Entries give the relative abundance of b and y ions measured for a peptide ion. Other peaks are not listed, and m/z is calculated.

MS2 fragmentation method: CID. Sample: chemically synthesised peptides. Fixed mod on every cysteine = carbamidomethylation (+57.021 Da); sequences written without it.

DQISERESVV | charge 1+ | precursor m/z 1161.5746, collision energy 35
357.177;4 b3
433.229;1 y4
444.209;5 b4
573.251;3 b5
589.330;83 y5
718.373;11 y6
729.353;39 b6
805.405;18 y7
858.395;32 b7
918.489;26 y8
945.427;34 b8
1044.496;134 b9
1046.548;999 y9

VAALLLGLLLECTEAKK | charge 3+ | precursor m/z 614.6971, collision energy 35
238.147;1 y4(2+)
242.150;42 b3
275.208;4 y2
346.245;4 y3
355.234;35 b4
368.687;14 y6(2+)
433.208;17 y7(2+)
468.318;71 b5
475.287;8 y4
489.750;9 y8(2+)
576.335;3 y5
581.402;69 b6
602.834;24 y10(2+)
631.345;164 y11(2+)
638.424;12 b7
687.887;183 y12(2+)
736.366;3 y6
744.429;249 y13(2+)
751.508;12 b8
800.971;177 y14(2+)
836.489;999 y15(2+)
848.489;4 b16(2+)
864.592;1 b9
865.408;4 y7
872.008;195 y16(2+)
977.676;3 b10
978.492;2 y8
1106.718;1 b11
1261.682;3 y11
1567.876;1 b15

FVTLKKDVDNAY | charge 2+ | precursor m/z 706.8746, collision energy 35
247.144;298 b2
253.118;61 y2
348.192;239 b3
367.161;75 y3
412.693;6 y7(2+)
461.276;81 b4
466.284;1 b8(2+)
476.740;50 y8(2+)
482.188;36 y4
523.798;243 b9(2+)
533.282;51 y9(2+)
580.819;307 b10(2+)
581.257;307 y5
583.806;999 y10(2+)
589.371;112 b5
616.338;626 b11(2+)
633.340;117 y11(2+)
696.284;16 y6
717.466;40 b6
824.378;375 y7
832.493;159 b7
931.561;299 b8
952.473;347 y8
1046.588;536 b9
1065.557;156 y9
1160.631;45 b10
1166.605;342 y10
1231.668;12 b11

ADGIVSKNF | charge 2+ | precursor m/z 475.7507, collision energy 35
166.086;67 y1
187.071;36 b2
244.093;60 b3
248.132;1 y4(2+)
280.129;56 y2
297.666;3 y5(2+)
336.190;1 b7(2+)
354.208;6 y6(2+)
357.177;300 b4
382.719;21 y7(2+)
393.211;41 b8(2+)
408.224;66 y3
440.232;5 y8(2+)
456.245;169 b5
495.256;372 y4
543.277;32 b6
594.325;999 y5
671.372;69 b7
707.409;19 y6
764.430;109 y7
785.415;154 b8
879.457;4 y8

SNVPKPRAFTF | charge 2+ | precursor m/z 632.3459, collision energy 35
202.082;193 b2
267.134;17 y2
301.151;74 b3
312.179;1 b6(2+)
321.174;1 y5(2+)
398.203;8 b4
414.202;3 y3
425.748;4 b8(2+)
433.748;22 y7(2+)
482.274;569 y8(2+)
485.239;13 y4
499.283;19 b9(2+)
526.298;4 b5
531.808;193 y9(2+)
549.806;51 b10(2+)
588.830;15 y10(2+)
623.351;76 b6
641.341;12 y5
738.393;433 y6
779.452;12 b7
850.489;11 b8
866.488;49 y7
963.541;999 y8
997.558;22 b9
1062.609;18 y9
1098.605;5 b10

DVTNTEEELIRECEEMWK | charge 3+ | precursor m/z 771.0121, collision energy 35
215.103;1 b2
297.141;1 y4(2+)
316.150;19 b3
333.192;8 y2
430.193;8 b4
464.233;8 y3
506.199;2 y7(2+)
531.241;20 b5
584.250;89 y8(2+)
593.275;15 y4
640.792;38 y9(2+)
650.823;20 b11(2+)
660.284;23 b6
697.334;49 y10(2+)
715.344;21 b12(2+)
722.318;18 y5
761.855;100 y11(2+)
789.326;9 b7
795.359;12 b13(2+)
826.376;97 y12(2+)
859.881;13 b14(2+)
882.348;28 y6
890.898;132 y13(2+)
918.369;19 b8
924.402;30 b15(2+)
941.422;192 y14(2+)
989.922;95 b16(2+)
998.443;216 y15(2+)
1011.391;18 y7
1031.453;15 b9
1048.967;999 y16(2+)
1082.962;53 b17(2+)
1098.501;3 y17(2+)
1144.537;20 b10
1167.492;4 y8
1280.576;3 y9
1300.638;2 b11
1393.660;1 y10
1429.681;1 b12
1718.754;1 b14

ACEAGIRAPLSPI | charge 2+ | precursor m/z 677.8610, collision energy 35
229.155;345 y2
232.075;29 b2
316.187;116 y3
361.118;44 b3
377.235;3 y7(2+)
415.203;10 b8(2+)
429.271;17 y4
432.155;54 b4
462.287;6 y9(2+)
489.176;29 b5
520.271;19 b10(2+)
526.324;264 y5
562.327;28 y11(2+)
563.787;110 b11(2+)
597.361;212 y6
602.260;164 b6
612.314;202 b12(2+)
642.342;43 y12(2+)
753.462;296 y7
758.361;239 b7
829.398;334 b8
866.546;55 y8
923.567;145 y9
926.451;9 b9
994.604;102 y10
1039.535;279 b10
1123.647;64 y11
1126.567;999 b11
1223.620;1 b12

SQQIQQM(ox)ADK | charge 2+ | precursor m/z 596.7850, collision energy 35
216.098;313 b2
262.140;98 y2
333.177;122 y3
344.156;307 b3
368.668;20 y6(2+)
425.210;28 y7(2+)
457.241;425 b4
480.212;500 y4
489.240;281 y8(2+)
553.269;116 y9(2+)
585.299;191 b5
608.271;363 y5
713.358;126 b6
736.329;999 y6
849.413;731 y7
860.393;107 b7
931.430;211 b8
977.472;959 y8
1046.457;212 b9

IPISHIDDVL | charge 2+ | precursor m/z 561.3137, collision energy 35
211.144;24 b2
231.170;56 y2
274.663;1 b5(2+)
324.228;17 b3
331.205;6 b6(2+)
346.197;12 y3
388.719;11 b7(2+)
411.260;8 b4
446.232;462 b8(2+)
456.245;14 y8(2+)
461.224;28 y4
495.766;999 b9(2+)
504.772;472 y9(2+)
548.319;50 b5
574.308;9 y5
661.403;104 b6
711.367;19 y6
776.430;69 b7
798.399;53 y7
891.457;251 b8
911.483;100 y8
990.525;407 b9
1008.536;101 y9

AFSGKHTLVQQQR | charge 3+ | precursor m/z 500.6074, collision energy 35
152.092;1 y2(2+)
175.119;19 y1
216.122;7 y3(2+)
219.113;110 b2
246.134;3 b5(2+)
280.151;19 y4(2+)
303.178;38 y2
306.145;27 b3
329.685;73 y5(2+)
363.166;4 b4
365.188;45 b7(2+)
386.227;41 y6(2+)
421.730;336 b8(2+)
431.236;144 y3
436.751;44 y7(2+)
471.264;258 b9(2+)
491.261;139 b5
505.281;17 y8(2+)
535.293;59 b10(2+)
559.295;335 y4
569.328;26 y9(2+)
597.839;144 y10(2+)
599.322;34 b11(2+)
628.320;21 b6
641.355;999 y11(2+)
658.363;329 y5
663.352;22 b12(2+)
714.889;67 y12(2+)
729.368;30 b7
771.447;42 y6
842.452;31 b8
872.495;21 y7
941.520;20 b9
1009.554;16 y8
1069.579;2 b10